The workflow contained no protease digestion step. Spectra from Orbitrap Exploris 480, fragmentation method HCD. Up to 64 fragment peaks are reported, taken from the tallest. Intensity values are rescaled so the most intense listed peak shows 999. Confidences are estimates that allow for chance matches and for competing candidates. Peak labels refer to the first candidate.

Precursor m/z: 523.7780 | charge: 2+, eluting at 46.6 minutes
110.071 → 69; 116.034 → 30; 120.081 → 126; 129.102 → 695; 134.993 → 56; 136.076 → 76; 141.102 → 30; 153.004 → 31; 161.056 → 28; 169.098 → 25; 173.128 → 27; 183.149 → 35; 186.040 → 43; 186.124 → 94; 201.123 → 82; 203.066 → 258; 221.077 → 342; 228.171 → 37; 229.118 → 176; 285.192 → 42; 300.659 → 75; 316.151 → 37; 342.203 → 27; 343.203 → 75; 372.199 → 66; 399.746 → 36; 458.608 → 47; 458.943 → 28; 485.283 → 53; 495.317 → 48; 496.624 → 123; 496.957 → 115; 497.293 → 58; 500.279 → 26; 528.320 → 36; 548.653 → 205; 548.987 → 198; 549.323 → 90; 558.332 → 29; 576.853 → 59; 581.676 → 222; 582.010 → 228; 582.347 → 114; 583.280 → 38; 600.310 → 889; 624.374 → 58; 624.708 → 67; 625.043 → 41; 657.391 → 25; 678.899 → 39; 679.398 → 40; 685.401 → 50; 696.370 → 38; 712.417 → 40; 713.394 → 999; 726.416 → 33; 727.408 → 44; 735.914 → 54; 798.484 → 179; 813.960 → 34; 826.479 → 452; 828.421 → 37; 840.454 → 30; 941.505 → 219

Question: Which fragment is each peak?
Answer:
221.077 → y2 +DS
372.199 → b3 +TNR
485.283 → b4 +I
600.310 → b5 +D
300.659 → b5^2
713.394 → b6 +I
826.479 → b7 +L
941.505 → b8 +D
203.066 → y2-H2O
316.151 → y3-H2O
583.280 → b5-NH3
696.370 → b6-NH3
685.401 → a6
798.484 → a7
201.123 → internal ID-CO
229.118 → internal ID
342.203 → internal IDI

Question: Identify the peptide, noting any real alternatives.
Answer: TNRIDILDS [very strong]